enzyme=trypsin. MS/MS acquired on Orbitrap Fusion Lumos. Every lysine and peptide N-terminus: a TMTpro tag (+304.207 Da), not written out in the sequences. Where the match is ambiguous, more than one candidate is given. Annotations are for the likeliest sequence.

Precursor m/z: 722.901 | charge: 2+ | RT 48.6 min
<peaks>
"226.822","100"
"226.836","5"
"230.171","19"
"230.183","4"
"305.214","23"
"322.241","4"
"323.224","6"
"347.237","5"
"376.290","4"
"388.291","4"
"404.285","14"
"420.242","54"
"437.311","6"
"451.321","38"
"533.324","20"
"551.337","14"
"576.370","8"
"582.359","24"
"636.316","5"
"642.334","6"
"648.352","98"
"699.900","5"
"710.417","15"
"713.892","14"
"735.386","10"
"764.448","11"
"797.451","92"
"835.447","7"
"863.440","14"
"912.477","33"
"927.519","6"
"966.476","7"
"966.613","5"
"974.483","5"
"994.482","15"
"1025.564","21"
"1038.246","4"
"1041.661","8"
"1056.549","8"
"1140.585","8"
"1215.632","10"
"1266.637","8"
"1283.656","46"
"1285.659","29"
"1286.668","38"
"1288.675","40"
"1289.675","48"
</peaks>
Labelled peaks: 451.321 = y(1) +K, 582.359 = y(2) +M, 710.417 = y(3) +Q, 797.451 = y(4) +S, 912.477 = y(5) +N[Deamidated], 1025.564 = y(6) +L, 420.242 = b(1) +D, 533.324 = b(2) +L, 648.352 = b(3) +N[Deamidated], 735.386 = b(4) +S, 863.440 = b(5) +Q, 994.482 = b(6) +M, 835.447 = a(5), 713.892 = precursor-H2O++, 305.214 = cleaved tag
Call: DLN[Deamidated]SQMK
How sure: very high
PTMs: deamidation on N3 | Matched intensity: 49% | Backbone bonds with an ion: 6 of 6 | Protein: ATP synthase subunit b (atpF, Q6MGM2) | Location: 73-79 | Precursor neutral mass: 1443.787 Da